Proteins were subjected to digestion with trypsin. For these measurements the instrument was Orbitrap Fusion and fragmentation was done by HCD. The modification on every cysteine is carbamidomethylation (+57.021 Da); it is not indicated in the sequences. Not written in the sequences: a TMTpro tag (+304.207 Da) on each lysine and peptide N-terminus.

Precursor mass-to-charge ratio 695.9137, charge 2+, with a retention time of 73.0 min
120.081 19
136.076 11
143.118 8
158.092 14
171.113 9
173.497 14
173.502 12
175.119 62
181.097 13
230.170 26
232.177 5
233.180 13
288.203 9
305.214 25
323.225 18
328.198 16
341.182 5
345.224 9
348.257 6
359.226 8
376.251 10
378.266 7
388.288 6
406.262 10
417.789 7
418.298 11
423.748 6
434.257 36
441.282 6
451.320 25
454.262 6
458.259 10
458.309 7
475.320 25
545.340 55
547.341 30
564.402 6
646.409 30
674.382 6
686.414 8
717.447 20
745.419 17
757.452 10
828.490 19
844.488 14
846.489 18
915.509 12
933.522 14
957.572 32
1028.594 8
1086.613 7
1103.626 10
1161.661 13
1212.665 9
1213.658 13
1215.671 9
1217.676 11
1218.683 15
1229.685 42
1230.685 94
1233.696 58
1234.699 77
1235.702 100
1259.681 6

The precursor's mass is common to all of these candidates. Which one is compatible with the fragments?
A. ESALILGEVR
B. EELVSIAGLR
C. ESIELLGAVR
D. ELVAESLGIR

Pick D, ELVAESLGIR. Totals of matched b and y ions: 4 for A, 6 for B, 5 for C and 16 for D.

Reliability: secure
Peak identities: y1+ (175.119), y2+ (288.203), y3+ (345.224), y4+ (458.309), y5+ (545.340), y6+ (674.382), y7+ (745.419), y8+ (844.488), y9+ (957.572), b1+ (434.257), b2+ (547.341), b3+ (646.409), b4+ (717.447), b5+ (846.489), b6+ (933.522), b8+ (1103.626), y1-NH3+ (158.092), y3-NH3+ (328.198), y4-NH3+ (441.282), b6-H2O+ (915.509), b7-H2O+ (1028.594), a1+ (406.262), cleaved tag (305.214)